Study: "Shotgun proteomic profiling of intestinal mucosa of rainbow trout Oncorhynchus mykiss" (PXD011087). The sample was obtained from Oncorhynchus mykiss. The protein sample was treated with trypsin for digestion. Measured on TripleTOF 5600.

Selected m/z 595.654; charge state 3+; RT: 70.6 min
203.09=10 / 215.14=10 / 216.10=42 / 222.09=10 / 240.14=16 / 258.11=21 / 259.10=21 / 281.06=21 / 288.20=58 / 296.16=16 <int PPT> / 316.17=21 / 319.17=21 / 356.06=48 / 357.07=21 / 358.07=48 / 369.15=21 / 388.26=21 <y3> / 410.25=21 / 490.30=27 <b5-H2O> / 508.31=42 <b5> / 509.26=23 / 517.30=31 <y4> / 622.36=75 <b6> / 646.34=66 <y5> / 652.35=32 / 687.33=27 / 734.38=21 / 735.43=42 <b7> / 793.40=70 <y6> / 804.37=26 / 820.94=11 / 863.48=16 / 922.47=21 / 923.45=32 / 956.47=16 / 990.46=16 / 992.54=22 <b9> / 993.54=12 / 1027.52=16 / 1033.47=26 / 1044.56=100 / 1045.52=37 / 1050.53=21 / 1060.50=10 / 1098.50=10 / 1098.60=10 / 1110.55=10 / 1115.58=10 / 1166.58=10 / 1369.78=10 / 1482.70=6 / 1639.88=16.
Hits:
1. IPPTVNLQEFEEQIK (prob. 98%)
Modified residues: none; Elemental formula: C81H129N19O26; Intensity explained: 30%; Bond coverage: 7 of 14; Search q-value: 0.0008; Precursor neutral mass: 1783.940 Da; Residues whose order the peaks leave open: I1-V5, Q8-E9, Q13-K15